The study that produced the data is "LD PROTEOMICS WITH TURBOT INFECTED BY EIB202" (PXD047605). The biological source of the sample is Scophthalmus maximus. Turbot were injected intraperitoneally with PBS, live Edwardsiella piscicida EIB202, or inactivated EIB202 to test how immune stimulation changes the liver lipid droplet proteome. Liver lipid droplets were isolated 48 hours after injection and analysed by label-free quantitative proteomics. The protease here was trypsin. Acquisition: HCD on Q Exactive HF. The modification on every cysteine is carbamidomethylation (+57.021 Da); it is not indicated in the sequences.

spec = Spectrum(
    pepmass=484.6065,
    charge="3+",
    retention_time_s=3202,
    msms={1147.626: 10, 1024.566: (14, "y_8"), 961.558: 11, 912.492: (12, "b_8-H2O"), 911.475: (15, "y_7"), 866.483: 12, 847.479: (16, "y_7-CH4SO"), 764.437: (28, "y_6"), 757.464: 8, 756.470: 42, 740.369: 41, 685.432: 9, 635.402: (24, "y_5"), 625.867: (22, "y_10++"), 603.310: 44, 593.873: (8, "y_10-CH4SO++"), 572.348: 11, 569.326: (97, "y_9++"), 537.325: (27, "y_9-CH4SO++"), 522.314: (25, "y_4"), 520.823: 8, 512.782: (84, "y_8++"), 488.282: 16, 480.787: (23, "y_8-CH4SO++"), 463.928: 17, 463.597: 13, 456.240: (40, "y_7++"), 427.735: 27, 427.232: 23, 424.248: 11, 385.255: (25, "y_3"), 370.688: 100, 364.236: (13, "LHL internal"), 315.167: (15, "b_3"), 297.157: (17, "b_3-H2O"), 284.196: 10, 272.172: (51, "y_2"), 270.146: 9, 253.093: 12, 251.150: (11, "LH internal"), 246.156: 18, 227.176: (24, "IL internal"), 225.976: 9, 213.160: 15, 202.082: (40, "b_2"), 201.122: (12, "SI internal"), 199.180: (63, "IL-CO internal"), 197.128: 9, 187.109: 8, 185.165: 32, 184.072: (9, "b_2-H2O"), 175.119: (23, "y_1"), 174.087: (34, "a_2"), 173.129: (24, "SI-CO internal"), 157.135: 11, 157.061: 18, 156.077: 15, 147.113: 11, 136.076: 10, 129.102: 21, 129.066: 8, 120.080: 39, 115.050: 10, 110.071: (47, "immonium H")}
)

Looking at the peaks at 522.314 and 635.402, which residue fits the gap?
The match is leucine or isoleucine (L/I): gap 113.088, residue mass 113.084.

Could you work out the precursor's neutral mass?
The expression (m/z − 1.00728) × 3 evaluates to 1450.798 Da.

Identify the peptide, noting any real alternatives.
#1 NSILLM(ox)ELHLPR | 99%
Probable second peptide in the scan: VLAINILGR (2+, m/z 484.82): b_2 213.16, b_3 284.20, y_5 572.35, y_6 685.43, y_7 756.47